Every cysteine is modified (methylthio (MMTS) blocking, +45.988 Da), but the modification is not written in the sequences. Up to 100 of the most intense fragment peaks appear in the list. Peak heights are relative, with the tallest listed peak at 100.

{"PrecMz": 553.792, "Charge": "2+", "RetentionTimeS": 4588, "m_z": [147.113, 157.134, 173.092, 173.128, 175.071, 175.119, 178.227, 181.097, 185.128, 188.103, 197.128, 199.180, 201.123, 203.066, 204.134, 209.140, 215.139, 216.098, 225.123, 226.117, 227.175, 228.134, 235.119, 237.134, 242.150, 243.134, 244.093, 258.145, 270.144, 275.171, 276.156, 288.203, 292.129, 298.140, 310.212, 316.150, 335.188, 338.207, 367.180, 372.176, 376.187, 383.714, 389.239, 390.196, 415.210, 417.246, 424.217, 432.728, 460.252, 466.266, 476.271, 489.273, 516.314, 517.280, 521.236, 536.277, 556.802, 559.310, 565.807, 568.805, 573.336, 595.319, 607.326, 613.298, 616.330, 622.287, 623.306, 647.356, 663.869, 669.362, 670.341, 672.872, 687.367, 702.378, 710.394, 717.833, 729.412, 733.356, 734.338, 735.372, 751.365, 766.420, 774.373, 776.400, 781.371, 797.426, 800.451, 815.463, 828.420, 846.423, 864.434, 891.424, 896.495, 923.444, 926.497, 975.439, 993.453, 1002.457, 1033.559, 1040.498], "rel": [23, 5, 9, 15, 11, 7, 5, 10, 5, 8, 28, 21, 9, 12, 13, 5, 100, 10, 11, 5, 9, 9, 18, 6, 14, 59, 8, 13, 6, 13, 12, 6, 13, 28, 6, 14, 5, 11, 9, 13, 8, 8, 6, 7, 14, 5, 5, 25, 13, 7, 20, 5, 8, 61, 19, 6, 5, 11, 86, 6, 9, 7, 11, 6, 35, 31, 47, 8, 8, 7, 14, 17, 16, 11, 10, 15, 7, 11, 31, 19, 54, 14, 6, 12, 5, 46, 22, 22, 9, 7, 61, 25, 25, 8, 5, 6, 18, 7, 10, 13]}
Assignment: ELLQM[+15.9949]SLEK, probability 99%
Modifications: oxidation on M5
Chemical formula: C47H83N11O17S
Matched intensity: 32%
Bond coverage: 8 of 8
Taxon: Mus musculus
Precursor neutral mass: 1105.569 Da
Residues the ladder does not order: none
Explained peaks: 147.113: y1 | 276.156: y2 | 389.239: y3 | 476.271: y4 | 623.306: y5 | 751.365: y6 | 376.187: y6^2 | 432.728: y7^2 | 489.273: y8^2 | 243.134: b2 | 258.145: y2-H2O | 559.310: y5-CH4SO | 687.367: y6-CH4SO | 733.356: y6-H2O | 734.338: y6-NH3 | 367.180: y6-H2O^2 | 800.451: y7-CH4SO | 424.217: y7-NH3^2 | 225.123: b2-H2O | 338.207: b3-H2O | 466.266: b4-H2O | 613.298: b5-H2O | 215.139: a2

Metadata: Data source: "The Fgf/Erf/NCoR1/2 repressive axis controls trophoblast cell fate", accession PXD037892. organism=Mus musculus. The sample: strain: TSGFP trophoblast stem cell line; material: trophoblast stem cells; genotype: Tbl1x-3xFlag overexpression; treatment: PD0325901; dose: 3 µM; extract: anti-FLAG co-immunoprecipitation of nuclear extract, on-bead digest; method: Orbitrap Fusion Lumos. The protease used was trypsin. Fragmentation method: HCD.